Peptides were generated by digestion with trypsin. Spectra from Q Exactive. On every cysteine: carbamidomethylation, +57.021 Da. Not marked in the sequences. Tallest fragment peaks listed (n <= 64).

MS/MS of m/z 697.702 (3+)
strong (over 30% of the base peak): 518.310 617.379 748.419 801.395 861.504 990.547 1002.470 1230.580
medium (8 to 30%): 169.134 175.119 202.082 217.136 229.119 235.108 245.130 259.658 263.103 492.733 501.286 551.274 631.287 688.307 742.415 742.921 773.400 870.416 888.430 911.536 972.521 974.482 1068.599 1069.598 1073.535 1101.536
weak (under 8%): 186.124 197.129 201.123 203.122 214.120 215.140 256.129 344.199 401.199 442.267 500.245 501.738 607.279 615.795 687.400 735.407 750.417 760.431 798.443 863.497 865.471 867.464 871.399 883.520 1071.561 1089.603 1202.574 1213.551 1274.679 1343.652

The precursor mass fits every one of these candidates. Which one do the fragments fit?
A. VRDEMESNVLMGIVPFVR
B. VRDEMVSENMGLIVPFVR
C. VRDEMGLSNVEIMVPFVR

C: VRDEMGLSNVEIMVPFVR. b and y ions that find a matching peak: 6 for A, 7 for B and 19 for C.

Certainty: very strong
Labelled peaks: y6 (748.419), y4 (518.310), b9 (1002.470), y8 (990.547), y7 (861.504), b11 (1230.580), y5 (617.379), b7 (801.395), b6 (688.307), y1 (175.119), b10^2 (551.274), y4-NH3 (501.286), b8 (888.430), b8-H2O (870.416), internal SN (202.082), y4^2 (259.658), b10 (1101.536), internal IM (245.130), a7 (773.400), b5 (631.287), internal IM-CO (217.136), internal VP-CO (169.134), internal VE (229.119), b9-H2O^2 (492.733), b11^2 (615.795), b8-NH3 (871.399), b9^2 (501.738), b11-NH3 (1213.551), internal NV-CO (186.124), internal LS (201.123), b4 (500.245), b7^2 (401.199), b11-NH3^2 (607.279), internal IMV (344.199), internal VP (197.129), internal NV (214.120)